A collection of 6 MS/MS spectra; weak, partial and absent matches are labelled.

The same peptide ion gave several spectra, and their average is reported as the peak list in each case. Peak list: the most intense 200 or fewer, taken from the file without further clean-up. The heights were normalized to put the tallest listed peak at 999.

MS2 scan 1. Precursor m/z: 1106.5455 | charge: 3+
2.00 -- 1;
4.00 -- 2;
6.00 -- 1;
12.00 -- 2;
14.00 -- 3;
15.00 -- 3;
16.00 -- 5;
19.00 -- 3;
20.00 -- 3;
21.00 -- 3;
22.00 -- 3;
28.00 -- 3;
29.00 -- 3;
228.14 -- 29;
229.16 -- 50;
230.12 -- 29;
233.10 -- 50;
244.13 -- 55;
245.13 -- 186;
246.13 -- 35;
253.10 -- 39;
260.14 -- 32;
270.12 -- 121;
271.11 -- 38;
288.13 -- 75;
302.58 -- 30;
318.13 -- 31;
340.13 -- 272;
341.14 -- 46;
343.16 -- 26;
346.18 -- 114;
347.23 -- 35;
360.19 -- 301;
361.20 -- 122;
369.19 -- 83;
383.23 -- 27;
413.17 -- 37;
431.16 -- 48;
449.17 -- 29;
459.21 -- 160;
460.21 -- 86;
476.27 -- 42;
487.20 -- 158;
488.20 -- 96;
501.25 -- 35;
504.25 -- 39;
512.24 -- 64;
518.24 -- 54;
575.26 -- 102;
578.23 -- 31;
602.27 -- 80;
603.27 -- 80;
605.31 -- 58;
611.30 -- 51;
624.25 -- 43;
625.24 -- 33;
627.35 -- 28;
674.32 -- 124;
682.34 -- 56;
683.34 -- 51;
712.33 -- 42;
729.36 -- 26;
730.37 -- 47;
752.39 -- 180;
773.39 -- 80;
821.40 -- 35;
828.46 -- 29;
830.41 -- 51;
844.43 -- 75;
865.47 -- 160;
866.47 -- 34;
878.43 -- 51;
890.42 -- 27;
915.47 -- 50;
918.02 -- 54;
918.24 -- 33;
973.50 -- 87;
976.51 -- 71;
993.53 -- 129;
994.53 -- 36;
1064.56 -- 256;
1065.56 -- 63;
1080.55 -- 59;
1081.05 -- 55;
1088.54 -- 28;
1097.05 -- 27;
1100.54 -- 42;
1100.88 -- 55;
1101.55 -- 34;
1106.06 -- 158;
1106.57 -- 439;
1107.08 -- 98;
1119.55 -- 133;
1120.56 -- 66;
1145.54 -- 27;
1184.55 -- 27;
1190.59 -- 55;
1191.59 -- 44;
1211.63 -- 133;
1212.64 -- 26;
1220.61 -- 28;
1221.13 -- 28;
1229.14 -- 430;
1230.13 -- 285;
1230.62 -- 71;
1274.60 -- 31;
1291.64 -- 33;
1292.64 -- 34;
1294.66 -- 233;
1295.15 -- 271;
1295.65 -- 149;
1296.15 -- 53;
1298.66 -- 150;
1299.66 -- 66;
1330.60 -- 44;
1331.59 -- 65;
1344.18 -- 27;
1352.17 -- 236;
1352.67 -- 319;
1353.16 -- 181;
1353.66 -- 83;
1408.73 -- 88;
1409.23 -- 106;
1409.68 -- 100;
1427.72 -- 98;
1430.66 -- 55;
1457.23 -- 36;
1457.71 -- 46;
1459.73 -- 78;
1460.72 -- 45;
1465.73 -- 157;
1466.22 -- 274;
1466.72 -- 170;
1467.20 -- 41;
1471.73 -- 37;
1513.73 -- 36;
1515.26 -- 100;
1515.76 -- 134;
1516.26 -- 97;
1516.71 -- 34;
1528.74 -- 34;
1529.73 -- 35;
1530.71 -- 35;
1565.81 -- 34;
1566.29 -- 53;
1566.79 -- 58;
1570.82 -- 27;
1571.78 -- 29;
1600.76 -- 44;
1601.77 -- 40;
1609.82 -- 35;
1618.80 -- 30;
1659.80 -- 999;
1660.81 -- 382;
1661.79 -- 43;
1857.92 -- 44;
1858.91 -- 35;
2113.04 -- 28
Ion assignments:
346.18 y3
518.24 y5
575.26 y6
674.32 y7
773.39 y8
844.43 y9
915.47 y10
1119.55 y12
1190.59 y13
1291.64 y14
1459.73 y16
730.37 y16^2
1080.55 y23^2
1229.14 y26^2
1294.66 y27^2
1352.17 y28^2
1408.73 y29^2
288.13 b2
1571.78 b14
1274.60 y14-NH3
1513.73 y17-NH3
1600.76 y18-NH3
1220.61 y26-NH3^2
1457.23 y30-H2O^2
1457.71 y30-NH3^2
270.12 b2-H2O
369.19 b3-H2O
712.33 b6-H2O
260.14 a2
1100.54 parent-H2O^3
244.13 int ATA
431.16 int DMPS
1081.05 y23^2 M+1
1100.88 parent-H2O^3 M+1
1120.56 y12 M+1
1191.59 y13 M+1
1221.13 y26-NH3^2 M+1
1292.64 y14 M+1
1295.15 y27^2 M+1
1295.65 y27^2 M+2
1296.15 y27^2 M+3
1352.67 y28^2 M+1
1353.16 y28^2 M+2
1353.66 y28^2 M+3
1409.23 y29^2 M+1
1460.72 y16 M+1
1601.77 y18-NH3 M+1
Peptide candidates:
  WTVN[Deamidated]LDMPSLSLRGESAPATAFGAAVVGGDNGR (99%)
Explained intensity: 33%

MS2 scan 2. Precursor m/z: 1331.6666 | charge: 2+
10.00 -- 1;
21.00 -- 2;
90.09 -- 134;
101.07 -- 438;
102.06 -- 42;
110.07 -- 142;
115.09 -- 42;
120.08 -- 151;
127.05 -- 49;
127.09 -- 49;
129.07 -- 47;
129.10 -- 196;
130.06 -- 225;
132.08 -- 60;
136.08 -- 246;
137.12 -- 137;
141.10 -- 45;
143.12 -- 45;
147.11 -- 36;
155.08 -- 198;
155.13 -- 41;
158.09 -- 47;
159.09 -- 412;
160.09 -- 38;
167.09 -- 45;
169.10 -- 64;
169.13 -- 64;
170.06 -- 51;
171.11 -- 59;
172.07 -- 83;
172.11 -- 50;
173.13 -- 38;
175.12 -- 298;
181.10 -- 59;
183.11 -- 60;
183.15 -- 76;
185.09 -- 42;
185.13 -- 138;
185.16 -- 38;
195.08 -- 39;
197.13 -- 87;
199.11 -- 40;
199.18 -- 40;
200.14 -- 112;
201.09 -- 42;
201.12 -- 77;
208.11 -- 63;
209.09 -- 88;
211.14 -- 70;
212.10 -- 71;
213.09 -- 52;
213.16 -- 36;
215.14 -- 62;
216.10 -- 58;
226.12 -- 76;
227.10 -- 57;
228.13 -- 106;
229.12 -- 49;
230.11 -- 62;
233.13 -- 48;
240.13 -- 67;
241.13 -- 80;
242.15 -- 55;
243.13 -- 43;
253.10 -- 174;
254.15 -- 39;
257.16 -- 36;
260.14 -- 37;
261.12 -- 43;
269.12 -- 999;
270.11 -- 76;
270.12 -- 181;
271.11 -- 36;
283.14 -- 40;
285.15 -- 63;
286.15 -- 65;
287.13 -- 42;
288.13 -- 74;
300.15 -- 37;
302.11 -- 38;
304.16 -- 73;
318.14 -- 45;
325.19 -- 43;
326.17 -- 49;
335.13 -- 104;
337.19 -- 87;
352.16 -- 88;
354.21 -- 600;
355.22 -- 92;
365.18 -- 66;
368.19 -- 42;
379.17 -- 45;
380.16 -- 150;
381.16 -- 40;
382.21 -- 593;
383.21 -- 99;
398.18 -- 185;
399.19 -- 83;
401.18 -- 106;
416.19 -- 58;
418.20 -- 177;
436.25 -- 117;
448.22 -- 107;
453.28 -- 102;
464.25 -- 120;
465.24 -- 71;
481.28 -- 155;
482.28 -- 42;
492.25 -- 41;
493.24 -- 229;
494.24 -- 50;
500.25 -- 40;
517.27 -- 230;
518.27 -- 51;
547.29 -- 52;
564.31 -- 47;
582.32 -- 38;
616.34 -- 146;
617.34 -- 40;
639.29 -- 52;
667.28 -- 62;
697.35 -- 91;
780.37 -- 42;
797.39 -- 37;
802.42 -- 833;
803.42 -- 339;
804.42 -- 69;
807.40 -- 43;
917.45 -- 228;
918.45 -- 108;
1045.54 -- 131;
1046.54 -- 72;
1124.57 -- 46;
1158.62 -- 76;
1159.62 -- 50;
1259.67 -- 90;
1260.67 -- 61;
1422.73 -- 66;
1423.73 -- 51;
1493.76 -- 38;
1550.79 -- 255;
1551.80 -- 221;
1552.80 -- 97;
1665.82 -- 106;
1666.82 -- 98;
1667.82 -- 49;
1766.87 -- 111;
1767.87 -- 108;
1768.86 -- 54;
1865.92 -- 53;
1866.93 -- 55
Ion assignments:
175.12 y1
304.16 y2
418.20 y3
517.27 y4
616.34 y5
802.42 y6
917.45 y7
1045.54 y8
1158.62 y9
1259.67 y10
1422.73 y11
1493.76 y12
1550.79 y13
1665.82 y14
1766.87 y15
1865.92 y16
288.13 b2
416.19 b3
797.39 b7
158.09 y1-NH3
286.15 y2-H2O
287.13 y2-NH3
401.18 y3-NH3
500.25 y4-NH3
398.18 b3-H2O
667.28 b6-NH3
780.37 b7-NH3
260.14 a2
269.12 int PGN
283.14 int QPG
285.15 int GNI
382.21 int PGNI
481.28 int PGNIV
582.32 int PGNIVT
101.07 imm(Q)
102.06 imm(E)
136.08 imm(Y)
159.09 imm(W)
160.09 imm(W) M+1
270.12 int PGN M+1
383.21 int PGNI M+1
399.19 b3-H2O M+1
482.28 int PGNIV M+1
518.27 y4 M+1
617.34 y5 M+1
803.42 y6 M+1
804.42 y6 M+2
918.45 y7 M+1
1046.54 y8 M+1
1159.62 y9 M+1
1260.67 y10 M+1
1423.73 y11 M+1
1551.80 y13 M+1
1552.80 y13 M+2
1666.82 y14 M+1
1667.82 y14 M+2
1767.87 y15 M+1
1768.86 y15 M+2
1866.93 y16 M+1
Peptide candidates:
  WTQPGNIVTN[Deamidated]GAYTLKDWVVNER (99%)
Explained intensity: 55%
Protein's organism: Escherichia coli

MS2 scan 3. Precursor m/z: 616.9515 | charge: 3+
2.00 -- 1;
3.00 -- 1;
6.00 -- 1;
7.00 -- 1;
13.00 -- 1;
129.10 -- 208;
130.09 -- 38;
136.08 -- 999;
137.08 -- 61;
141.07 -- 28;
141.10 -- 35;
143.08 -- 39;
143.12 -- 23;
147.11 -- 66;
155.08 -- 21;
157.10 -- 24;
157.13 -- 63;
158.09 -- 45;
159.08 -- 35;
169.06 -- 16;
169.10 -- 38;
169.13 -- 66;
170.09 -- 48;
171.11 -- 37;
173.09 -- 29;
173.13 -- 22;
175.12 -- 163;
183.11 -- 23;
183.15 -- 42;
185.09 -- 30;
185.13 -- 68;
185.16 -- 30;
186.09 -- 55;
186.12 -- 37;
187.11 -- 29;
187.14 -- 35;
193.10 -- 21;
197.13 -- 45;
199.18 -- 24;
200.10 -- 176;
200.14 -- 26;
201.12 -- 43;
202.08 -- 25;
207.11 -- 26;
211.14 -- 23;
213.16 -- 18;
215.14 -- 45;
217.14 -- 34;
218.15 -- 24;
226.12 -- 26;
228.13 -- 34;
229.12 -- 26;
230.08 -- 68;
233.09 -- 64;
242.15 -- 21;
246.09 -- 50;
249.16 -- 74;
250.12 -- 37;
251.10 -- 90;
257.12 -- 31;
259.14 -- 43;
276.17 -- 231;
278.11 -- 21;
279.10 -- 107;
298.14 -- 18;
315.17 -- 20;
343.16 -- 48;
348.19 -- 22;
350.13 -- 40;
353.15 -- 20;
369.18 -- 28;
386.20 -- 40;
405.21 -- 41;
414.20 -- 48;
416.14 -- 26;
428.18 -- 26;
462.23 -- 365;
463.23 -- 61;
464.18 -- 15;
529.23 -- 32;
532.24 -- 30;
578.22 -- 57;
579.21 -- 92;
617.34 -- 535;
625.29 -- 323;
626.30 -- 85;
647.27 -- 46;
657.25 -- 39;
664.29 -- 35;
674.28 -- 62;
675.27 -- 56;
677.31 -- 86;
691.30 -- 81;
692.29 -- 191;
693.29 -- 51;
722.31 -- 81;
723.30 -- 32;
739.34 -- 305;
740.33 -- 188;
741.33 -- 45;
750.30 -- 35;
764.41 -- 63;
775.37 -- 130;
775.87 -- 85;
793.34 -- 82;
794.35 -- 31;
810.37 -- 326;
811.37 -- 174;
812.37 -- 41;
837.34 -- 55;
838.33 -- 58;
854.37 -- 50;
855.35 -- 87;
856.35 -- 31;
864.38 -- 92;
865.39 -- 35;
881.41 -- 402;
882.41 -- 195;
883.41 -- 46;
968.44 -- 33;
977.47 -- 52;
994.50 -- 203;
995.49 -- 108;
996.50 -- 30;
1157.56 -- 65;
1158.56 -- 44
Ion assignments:
175.12 y1
276.17 y2
405.21 y3
462.23 y4
625.29 y5
739.34 y6
810.37 y7
881.41 y8
994.50 y9
1157.56 y10
279.10 b2
350.13 b3
579.21 b5
692.29 b6
855.35 b7
968.44 b8
158.09 y1-NH3
259.14 y2-NH3
722.31 y6-NH3
793.34 y7-NH3
864.38 y8-NH3
977.47 y9-NH3
674.28 b6-H2O
675.27 b6-NH3
837.34 b7-H2O
838.33 b7-NH3
251.10 a2
664.29 a6
143.08 int AA
157.13 int LA-CO
185.13 int LA
186.09 int AN
200.14 int NI-CO
202.08 int N[Deamidated]N-CO
228.13 int NI
230.08 int N[Deamidated]N
250.12 int NY-CO
257.12 int AAN
278.11 int NY
343.16 int N[Deamidated]NI
348.19 int YLA
414.20 int AN[Deamidated]NI
416.14 int DAN[Deamidated]N
464.18 int NYGE
136.08 imm(Y)
137.08 imm(Y) M+1
463.23 y4 M+1
626.30 y5 M+1
693.29 b6 M+1
723.30 y6-NH3 M+1
740.33 y6 M+1
741.33 y6 M+2
794.35 y7-NH3 M+1
811.37 y7 M+1
812.37 y7 M+2
856.35 b7 M+1
865.39 y8-NH3 M+1
882.41 y8 M+1
883.41 y8 M+2
995.49 y9 M+1
996.50 y9 M+2
1158.56 y10 M+1
Peptide candidates:
  YDAN[Deamidated]NIYLAANYGETR (60%)
  YDANN[Deamidated]IYLAANYGETR (35%)
The site of the modification is ambiguous.
Protein's organism: Escherichia coli

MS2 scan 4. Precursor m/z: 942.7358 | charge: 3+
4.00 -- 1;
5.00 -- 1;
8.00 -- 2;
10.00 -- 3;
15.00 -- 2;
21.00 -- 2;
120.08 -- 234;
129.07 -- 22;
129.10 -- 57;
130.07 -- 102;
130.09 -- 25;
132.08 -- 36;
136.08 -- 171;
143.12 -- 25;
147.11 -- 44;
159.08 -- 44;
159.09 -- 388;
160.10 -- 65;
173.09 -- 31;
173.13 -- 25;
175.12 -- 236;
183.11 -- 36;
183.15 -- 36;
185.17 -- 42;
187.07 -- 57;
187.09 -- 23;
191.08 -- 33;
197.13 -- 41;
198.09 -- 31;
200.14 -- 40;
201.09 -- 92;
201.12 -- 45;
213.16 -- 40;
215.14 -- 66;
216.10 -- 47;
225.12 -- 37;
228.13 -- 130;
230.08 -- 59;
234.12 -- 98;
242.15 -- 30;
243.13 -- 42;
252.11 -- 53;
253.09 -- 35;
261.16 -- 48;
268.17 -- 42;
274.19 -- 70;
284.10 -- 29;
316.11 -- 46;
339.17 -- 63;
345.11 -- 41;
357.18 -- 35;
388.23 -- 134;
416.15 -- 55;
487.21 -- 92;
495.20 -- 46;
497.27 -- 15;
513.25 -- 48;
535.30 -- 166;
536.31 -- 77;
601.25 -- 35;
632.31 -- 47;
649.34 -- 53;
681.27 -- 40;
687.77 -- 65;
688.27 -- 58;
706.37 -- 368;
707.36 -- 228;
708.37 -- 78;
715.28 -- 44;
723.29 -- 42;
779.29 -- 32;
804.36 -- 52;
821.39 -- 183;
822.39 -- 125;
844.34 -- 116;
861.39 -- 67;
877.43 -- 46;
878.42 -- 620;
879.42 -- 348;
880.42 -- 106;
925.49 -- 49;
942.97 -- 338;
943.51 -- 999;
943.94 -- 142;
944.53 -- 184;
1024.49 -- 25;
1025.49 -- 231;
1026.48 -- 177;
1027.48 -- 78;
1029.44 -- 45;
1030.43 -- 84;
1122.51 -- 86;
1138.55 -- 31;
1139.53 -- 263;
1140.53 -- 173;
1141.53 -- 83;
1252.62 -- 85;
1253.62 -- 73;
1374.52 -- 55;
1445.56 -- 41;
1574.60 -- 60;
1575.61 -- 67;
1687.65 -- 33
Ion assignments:
175.12 y1
274.19 y2
388.23 y3
535.30 y4
649.34 y5
706.37 y6
821.39 y7
878.42 y8
1025.49 y9
513.25 y9^2
1139.53 y10
1252.62 y11
487.21 b3
844.34 b7
1030.43 b8
1374.52 b11
687.77 b11^2
1445.56 b12
723.29 b12^2
1574.60 b13
632.31 y5-NH3
804.36 y7-NH3
861.39 y8-NH3
1122.51 y10-NH3
779.29 b13-NH3^2
159.08 int DA-CO
173.09 int AE-CO
187.07 int DA
200.14 int LN-CO
201.09 int AE
215.14 int EL-CO
225.12 int EL-H2O
228.13 int LN
230.08 int ND
243.13 int EL
253.09 int HN[Deamidated]
316.11 int DAE
339.17 int ELN-H2O
345.11 int NDD
357.18 int ELN
416.15 int NDDA
120.08 imm(F)
136.08 imm(Y)
159.09 imm(W)
160.10 imm(W) M+1
536.31 y4 M+1
688.27 b11^2 M+1
707.36 y6 M+1
708.37 y6 M+2
822.39 y7 M+1
879.42 y8 M+1
880.42 y8 M+2
1026.48 y9 M+1
1027.48 y9 M+2
1140.53 y10 M+1
1141.53 y10 M+2
1253.62 y11 M+1
1575.61 b13 M+1
Peptide candidates:
  YWHN[Deamidated]GGQWNDDAELNFGN[Deamidated]GNFNVR (70%)
  YWHNGGQ[Deamidated]WNDDAELNFGN[Deamidated]GNFNVR (15%)
  YWHNGGQWN[Deamidated]DDAELNFGN[Deamidated]GNFNVR (10%)
The site of the modification is ambiguous.

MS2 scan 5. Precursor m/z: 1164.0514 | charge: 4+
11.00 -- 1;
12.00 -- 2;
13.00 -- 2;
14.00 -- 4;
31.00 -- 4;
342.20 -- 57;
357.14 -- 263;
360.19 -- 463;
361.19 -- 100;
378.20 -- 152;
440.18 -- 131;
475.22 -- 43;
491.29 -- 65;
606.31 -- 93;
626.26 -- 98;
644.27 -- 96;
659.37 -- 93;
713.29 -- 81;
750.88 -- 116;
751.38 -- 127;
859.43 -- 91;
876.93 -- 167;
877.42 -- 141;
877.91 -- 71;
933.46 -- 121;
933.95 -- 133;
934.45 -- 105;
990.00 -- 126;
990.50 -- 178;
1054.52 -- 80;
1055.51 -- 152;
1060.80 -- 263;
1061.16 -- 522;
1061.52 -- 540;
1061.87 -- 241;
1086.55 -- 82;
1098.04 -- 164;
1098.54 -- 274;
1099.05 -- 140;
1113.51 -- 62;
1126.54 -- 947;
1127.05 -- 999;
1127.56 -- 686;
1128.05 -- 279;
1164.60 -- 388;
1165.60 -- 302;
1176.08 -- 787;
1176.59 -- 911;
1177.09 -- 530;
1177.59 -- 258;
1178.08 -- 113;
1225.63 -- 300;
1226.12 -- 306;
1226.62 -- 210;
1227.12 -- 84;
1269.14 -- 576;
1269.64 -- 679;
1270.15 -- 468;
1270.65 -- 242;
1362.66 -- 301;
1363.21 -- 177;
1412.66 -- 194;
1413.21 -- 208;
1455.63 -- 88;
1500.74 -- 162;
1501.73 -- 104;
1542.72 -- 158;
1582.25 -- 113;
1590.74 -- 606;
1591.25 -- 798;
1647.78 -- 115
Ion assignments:
360.19 y3
659.37 y5
859.43 y7
1086.55 y9
1500.74 y12
750.88 y12^2
876.93 y14^2
933.46 y15^2
990.00 y16^2
1054.52 y17^2
1098.04 y18^2
1126.54 y19^2
751.38 y19^3
1176.08 y20^2
1225.63 y21^2
1269.14 y22^2
1412.66 y24^2
1590.74 y28^2
1060.80 y28^3
1098.54 y29^3
378.20 b3
491.29 b4
606.31 b5
1113.51 b10
1582.25 y28-NH3^2
1455.63 b13-H2O
342.20 int ILD
357.14 int PGSD
644.27 int PGSDTW
361.19 y3 M+1
877.42 y14^2 M+1
877.91 y14^2 M+2
933.95 y15^2 M+1
934.45 y15^2 M+2
990.50 y16^2 M+1
1127.05 y19^2 M+1
1127.56 y19^2 M+2
1128.05 y19^2 M+3
1176.59 y20^2 M+1
1177.09 y20^2 M+2
1177.59 y20^2 M+3
1226.12 y21^2 M+1
1226.62 y21^2 M+2
1227.12 y21^2 M+3
1269.64 y22^2 M+1
1270.15 y22^2 M+2
1270.65 y22^2 M+3
1501.73 y12 M+1
1591.25 y28^2 M+1
Peptide candidates:
  YTILDN[Deamidated]GSFTSC[Carbamidomethyl]LPGSDTWSVVGSEIIHDREEQVAEIWNAR (99%)
Explained intensity: 79%
Protein's organism: Escherichia coli

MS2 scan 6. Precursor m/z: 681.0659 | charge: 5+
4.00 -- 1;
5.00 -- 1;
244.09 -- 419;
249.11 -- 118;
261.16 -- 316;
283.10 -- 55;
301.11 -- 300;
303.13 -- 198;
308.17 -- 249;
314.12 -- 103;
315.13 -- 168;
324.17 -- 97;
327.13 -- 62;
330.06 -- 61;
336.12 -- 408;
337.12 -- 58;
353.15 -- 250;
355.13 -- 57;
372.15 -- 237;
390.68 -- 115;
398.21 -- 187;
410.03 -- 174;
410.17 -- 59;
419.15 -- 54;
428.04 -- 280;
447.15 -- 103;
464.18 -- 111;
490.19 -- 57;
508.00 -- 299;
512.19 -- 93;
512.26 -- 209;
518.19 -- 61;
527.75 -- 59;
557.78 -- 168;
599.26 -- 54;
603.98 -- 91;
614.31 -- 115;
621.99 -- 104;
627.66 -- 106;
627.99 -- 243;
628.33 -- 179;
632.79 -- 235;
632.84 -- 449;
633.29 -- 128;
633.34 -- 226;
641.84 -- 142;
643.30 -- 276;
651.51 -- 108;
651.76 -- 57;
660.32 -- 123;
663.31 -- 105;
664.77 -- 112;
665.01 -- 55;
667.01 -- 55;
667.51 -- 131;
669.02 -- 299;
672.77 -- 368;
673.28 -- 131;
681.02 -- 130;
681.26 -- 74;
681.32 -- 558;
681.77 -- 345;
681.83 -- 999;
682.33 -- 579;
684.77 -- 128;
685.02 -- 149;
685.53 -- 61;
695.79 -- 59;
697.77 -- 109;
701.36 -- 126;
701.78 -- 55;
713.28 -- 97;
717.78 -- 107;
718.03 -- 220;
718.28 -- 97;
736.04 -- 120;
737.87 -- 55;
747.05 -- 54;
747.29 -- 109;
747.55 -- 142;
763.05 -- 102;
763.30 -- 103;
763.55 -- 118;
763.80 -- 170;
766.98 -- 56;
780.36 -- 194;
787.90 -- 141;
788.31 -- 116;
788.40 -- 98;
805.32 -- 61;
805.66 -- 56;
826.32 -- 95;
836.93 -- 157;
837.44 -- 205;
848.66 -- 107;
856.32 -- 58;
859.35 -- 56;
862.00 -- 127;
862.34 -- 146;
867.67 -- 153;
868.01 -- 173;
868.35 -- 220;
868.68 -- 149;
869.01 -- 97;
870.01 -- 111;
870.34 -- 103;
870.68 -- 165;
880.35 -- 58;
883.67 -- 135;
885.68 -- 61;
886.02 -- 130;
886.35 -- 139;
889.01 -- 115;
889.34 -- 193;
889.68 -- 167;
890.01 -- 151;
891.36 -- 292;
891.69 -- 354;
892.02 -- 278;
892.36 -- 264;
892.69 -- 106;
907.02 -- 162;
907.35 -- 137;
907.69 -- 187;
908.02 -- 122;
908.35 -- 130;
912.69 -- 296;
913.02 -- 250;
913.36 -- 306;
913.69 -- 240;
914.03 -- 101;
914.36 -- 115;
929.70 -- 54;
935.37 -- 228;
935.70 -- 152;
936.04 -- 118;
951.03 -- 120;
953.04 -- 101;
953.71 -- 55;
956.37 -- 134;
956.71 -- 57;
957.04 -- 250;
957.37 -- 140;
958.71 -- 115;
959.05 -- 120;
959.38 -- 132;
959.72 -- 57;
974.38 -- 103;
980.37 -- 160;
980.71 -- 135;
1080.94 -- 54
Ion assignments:
261.16 y3
398.21 y4
512.26 y5
643.30 y6
780.36 y7
390.68 y7^2
695.79 y13^2
883.67 y24^3
956.37 y26^3
336.12 b3
464.18 b4
447.15 b4-NH3
518.19 b5-NH3
337.12 b3 M+1
956.71 y26^3 M+1
Peptide candidates:
  YGDQAM[Oxidation]AGMDHSQM[Oxidation]MGHMGHGNMNHMNHGGK (10%)
  YGDQAM[Oxidation]AGMDHSQMM[Oxidation]GHMGHGNMNHMNHGGK (5%)
  YGDQAM[Oxidation]AGM[Oxidation]DHSQMMGHMGHGNMNHMNHGGK (5%)
  YGDQAM[Oxidation]AGMDHSQMMGHM[Oxidation]GHGNMNHMNHGGK (5%)
  none of these (75%)
The site of the modification is ambiguous.

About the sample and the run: The biological material was derived from Escherichia coli. Fragment ions were generated by HCD.